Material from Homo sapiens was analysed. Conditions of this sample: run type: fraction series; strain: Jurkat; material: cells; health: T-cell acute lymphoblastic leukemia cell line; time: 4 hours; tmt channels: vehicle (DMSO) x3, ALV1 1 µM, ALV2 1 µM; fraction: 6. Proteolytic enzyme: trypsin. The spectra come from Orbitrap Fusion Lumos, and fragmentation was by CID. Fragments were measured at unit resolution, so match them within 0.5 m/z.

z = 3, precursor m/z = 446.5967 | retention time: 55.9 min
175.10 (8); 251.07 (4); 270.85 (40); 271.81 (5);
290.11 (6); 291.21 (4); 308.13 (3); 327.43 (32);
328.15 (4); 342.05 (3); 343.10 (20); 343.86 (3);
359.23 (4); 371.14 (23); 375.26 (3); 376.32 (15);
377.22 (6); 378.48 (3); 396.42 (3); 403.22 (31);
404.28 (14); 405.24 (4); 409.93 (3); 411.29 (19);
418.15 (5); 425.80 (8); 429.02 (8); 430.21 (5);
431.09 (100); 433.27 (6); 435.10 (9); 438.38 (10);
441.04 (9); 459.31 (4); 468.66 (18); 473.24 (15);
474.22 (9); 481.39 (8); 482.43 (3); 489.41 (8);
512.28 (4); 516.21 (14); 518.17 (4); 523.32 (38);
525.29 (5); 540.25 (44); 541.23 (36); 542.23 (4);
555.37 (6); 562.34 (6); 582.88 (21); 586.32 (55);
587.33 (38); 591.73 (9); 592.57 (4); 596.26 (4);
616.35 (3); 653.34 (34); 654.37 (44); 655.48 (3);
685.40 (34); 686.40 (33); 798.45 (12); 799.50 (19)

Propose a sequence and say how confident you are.
[+229.1629]-ENLVLHLDR
Probability correct: 99%

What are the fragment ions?
586.32 b3
540.25 y4
270.85 y4²⁺
653.34 y5
685.40 b4
327.43 y5²⁺ or y8³⁺
403.22 y3
343.10 b4²⁺
468.66 b6²⁺
473.24 b2
798.45 b5
481.39 y8-H2O²⁺
175.10 y1
290.11 y2
433.27 y7²⁺
359.23 b1

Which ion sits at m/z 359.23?
It is b1 at m/z 359.23: the first residue (E), charge 1+.

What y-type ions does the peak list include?
y1, y2, y3, y4, y5 and y7.